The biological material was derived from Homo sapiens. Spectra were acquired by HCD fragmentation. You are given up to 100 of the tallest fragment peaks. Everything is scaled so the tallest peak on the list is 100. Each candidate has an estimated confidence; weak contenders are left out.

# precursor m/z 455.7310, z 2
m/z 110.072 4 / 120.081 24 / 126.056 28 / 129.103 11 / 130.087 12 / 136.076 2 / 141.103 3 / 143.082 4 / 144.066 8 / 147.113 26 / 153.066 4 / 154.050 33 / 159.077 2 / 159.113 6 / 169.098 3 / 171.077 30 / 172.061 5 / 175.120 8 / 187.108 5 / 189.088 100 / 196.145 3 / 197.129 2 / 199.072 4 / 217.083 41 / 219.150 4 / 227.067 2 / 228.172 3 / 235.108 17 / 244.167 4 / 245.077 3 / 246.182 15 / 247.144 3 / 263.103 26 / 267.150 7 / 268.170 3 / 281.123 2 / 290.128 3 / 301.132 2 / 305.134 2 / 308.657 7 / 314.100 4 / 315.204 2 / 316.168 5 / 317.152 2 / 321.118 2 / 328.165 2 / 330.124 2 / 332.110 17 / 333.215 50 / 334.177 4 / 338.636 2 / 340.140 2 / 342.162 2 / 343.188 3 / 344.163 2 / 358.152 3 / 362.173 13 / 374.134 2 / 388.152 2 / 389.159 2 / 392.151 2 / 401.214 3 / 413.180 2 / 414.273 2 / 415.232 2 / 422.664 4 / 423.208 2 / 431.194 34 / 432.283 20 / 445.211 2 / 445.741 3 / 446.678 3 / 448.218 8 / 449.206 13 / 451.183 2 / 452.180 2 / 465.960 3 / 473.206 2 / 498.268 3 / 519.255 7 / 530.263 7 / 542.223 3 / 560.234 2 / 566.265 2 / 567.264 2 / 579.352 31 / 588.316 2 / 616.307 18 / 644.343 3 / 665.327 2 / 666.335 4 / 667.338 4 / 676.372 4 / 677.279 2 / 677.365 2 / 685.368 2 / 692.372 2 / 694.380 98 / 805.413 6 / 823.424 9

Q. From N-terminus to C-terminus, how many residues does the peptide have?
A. Its length is 8 residues.

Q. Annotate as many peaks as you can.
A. 147.113 -> y1; 246.182 -> y2; 333.215 -> y3; 432.283 -> y4; 579.352 -> y5; 694.380 -> y6; 823.424 -> y7; 217.083 -> b2; 332.110 -> b3; 129.103 -> y1-H2O; 130.087 -> y1-NH3; 228.172 -> y2-H2O; 315.204 -> y3-H2O; 414.273 -> y4-H2O; 676.372 -> y6-H2O; 805.413 -> y7-H2O; 199.072 -> b2-H2O; 314.100 -> b3-H2O; 560.234 -> b5-H2O; 189.088 -> a2; 159.113 -> VS-CO internal; 169.098 -> VS-H2O internal; 187.108 -> VS internal; 219.150 -> FV-CO internal; 227.067 -> ED-H2O internal; 235.108 -> DF-CO internal; 245.077 -> ED internal; 247.144 -> FV internal; 263.103 -> DF internal; 316.168 -> FVS-H2O internal; 334.177 -> FVS internal; 362.173 -> DFV internal; 449.206 -> DFVS internal; 120.081 -> Imm-F

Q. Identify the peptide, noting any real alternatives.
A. SEDFVSVK [0.99]

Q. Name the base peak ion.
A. The peak at m/z 189.088 is the ion a2, which here means the first 2 residues (SE), charge 1+, minus CO.